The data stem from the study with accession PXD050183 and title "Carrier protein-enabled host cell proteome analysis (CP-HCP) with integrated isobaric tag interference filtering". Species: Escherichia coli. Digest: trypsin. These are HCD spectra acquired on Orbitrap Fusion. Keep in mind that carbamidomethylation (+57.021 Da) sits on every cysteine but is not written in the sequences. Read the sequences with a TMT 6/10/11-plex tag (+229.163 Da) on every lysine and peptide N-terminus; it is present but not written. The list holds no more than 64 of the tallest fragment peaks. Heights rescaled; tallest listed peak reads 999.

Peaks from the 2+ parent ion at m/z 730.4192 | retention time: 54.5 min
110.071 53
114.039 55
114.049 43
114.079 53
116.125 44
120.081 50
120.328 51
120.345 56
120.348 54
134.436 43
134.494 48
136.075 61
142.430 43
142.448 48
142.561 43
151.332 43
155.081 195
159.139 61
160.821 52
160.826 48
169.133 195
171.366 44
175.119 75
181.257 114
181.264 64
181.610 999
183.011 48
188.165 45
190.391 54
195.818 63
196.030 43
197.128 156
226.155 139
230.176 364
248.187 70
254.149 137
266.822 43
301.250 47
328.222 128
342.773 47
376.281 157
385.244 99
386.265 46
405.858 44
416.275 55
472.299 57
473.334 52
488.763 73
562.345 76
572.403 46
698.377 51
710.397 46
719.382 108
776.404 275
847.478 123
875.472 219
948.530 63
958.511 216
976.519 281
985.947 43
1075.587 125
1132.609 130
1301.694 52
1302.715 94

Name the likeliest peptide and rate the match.
#1 VSSSEGVTVGPVL: 99%

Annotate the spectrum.
int VGP: 254.15
y3: 328.22
y4: 385.24
b2: 416.28
b5: 719.38
b6: 776.40
a7: 847.48
b7: 875.47
a8: 948.53
b8-18: 958.51
b8: 976.52
b9: 1075.59
b10: 1132.61

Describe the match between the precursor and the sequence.
Computed m/z 730.4139, giving +7.2 ppm error.